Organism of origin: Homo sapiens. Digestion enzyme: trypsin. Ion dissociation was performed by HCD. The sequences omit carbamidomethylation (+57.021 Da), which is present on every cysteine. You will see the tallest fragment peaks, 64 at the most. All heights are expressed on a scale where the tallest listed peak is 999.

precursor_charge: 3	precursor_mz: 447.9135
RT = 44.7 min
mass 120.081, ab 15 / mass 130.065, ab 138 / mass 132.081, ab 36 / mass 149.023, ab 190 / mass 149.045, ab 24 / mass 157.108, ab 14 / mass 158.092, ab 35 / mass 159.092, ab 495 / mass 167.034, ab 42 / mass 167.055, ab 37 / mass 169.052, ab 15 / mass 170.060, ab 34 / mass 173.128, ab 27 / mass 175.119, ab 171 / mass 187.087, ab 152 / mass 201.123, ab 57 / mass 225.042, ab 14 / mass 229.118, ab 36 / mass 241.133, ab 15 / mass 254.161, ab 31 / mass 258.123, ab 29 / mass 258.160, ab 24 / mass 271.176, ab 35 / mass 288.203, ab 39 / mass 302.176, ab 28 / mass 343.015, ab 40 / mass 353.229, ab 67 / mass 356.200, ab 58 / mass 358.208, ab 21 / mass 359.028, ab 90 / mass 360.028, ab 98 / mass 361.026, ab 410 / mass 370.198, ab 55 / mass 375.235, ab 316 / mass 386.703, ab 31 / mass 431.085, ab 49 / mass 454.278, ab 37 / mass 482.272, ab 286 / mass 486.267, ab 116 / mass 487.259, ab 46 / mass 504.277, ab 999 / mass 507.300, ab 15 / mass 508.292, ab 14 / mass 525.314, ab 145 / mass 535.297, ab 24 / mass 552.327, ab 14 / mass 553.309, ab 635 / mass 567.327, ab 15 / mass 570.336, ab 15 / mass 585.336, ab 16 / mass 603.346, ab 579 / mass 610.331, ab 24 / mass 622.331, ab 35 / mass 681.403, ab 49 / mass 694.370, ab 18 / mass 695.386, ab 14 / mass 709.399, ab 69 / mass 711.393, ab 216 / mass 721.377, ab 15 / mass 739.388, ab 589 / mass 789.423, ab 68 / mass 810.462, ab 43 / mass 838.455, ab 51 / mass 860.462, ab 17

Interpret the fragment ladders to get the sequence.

The precursor m/z of 447.9135 at charge 3+ translates to a neutral mass of 1340.719 Da.

y series read C-terminus first; origin at water plus a proton (19.018):
y1 175.119: +156.101 = R
y2 288.203: +113.084 = L/I
y3 375.235: +87.032 = S
y4 504.277: +129.042 = E
y5 603.346: +99.069 = V
y6 789.423: +186.077 = W
y7 860.462: +71.039 = A
Final y -> MH+: 481.26 = a stretch of undetermined residues

b ladder (N-terminus first), start = proton (1.007):
b2 254.161: +253.154 = a gap, perhaps P + R
b3 353.229: +99.068 = V
b4 482.272: +129.043 = perhaps E
b5 553.309: +71.037 = A
b6 739.388: +186.079 = W
b7 838.455: +99.067 = V

What the steps support is {253.154}V{129.043}AWVESLR; they leave the rest open. Each L may be isoleucine.

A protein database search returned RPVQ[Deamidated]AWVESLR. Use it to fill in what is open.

Gap 253.154 -> RP (253.154)
Gap 129.043 -> Q[Deamidated] (129.043)
Total: 1340.720 Da calculated, 1340.719 Da from the precursor.

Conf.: 99%
Peak labels: y1-18 at 157.11; y1-17 at 158.09; immonium W at 159.09; SL-28 internal at 173.13; y1 at 175.12; SL internal at 201.12; VQ[Deamidated] internal at 229.12; b2 at 254.16; AW internal at 258.12; y2-17 at 271.18; y2 at 288.20; y5^2+ at 302.18; b3 at 353.23; y3-17 at 358.21; b6^2+ at 370.20; y3 at 375.24; y6-17^2+ at 386.70; a4 at 454.28; b4 at 482.27; y4-18 at 486.27; y4 at 504.28; a5 at 525.31; b5-18 at 535.30; b5 at 553.31; y5-18 at 585.34; y5 at 603.35; a6 at 711.39; b6-18 at 721.38; b6 at 739.39; y6 at 789.42; a7 at 810.46; b7 at 838.46; y7 at 860.46